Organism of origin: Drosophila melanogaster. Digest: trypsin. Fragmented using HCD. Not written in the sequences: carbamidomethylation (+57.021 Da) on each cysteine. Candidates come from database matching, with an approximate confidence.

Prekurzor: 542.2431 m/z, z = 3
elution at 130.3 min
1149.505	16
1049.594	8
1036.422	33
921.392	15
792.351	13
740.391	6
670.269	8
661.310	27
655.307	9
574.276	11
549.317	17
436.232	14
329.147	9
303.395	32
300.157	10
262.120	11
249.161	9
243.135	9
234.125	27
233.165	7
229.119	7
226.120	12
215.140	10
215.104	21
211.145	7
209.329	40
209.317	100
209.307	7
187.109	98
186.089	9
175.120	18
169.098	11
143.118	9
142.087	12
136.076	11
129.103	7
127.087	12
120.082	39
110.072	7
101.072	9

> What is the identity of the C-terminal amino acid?
Arginine [R].

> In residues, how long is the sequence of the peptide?
Residues: 13.

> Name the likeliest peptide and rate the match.
DVNFLDEMSHFDR, near certain, 99%

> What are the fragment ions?
y1 175.120 | y4 574.276 | y5 661.310 | y6 792.351 | y7 921.392 | y8 1036.422 | y9 1149.505 | b2 215.104 | b3 329.147 | a2 187.109 | LD internal 229.119 | NF-CO internal 234.125 | NF internal 262.120 | H immonium 110.072 | F immonium 120.082

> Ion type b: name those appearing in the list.
b2 and b3.